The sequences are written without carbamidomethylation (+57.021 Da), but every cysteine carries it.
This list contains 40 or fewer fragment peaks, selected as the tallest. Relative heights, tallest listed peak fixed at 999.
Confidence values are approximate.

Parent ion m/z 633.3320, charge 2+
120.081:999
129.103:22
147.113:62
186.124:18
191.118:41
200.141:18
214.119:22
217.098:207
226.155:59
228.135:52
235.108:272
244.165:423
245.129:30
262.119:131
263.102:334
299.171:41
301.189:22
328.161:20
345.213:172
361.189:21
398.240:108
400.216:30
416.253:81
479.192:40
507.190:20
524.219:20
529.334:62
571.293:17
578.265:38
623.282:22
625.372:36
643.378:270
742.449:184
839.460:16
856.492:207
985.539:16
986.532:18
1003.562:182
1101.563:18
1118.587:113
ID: FDFNVNIATPK - very high, 99%
Mods: none
Molecular formula: C59H88N14O17
Calculated mass: 1264.6452 Da
Matched intensity: 90%
Cleavages seen: 10 of 10
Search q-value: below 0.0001
Species: Brucella abortus
Measured neutral mass: 1264.649 Da
Order taken from the database: none
Ions assigned: F immonium at 120.081 | y(1)-H2O at 129.103 | y(1) at 147.113 | internal-NV-CO at 186.124 | internal-NI-CO at 200.141 | internal-NV at 214.119 | y(2)-H2O at 226.155 | internal-NI at 228.135 | a(2) at 235.108 | y(2) at 244.165 | internal-FN at 262.119 | b(2) at 263.102 | internal-NIA at 299.171 | internal-NVN at 328.161 | y(3) at 345.213 | internal-FNV at 361.189 | y(4)-H2O at 398.240 | y(4) at 416.253 | b(4)-NH3 at 507.190 | b(4) at 524.219 | y(5) at 529.334 | b(5) at 623.282 | y(6)-H2O at 625.372 | y(6) at 643.378 | y(7) at 742.449 | y(8)-NH3 at 839.460 | y(8) at 856.492 | y(9)-H2O at 985.539 | y(9)-NH3 at 986.532 | y(9) at 1003.562 | y(10)-NH3 at 1101.563 | y(10) at 1118.587

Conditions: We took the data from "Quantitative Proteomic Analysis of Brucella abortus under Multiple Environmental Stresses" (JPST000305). Species of origin: Brucella abortus. Sample details: strain: 104-M; material: cells. Digest: trypsin. The measurements were made on Q Exactive.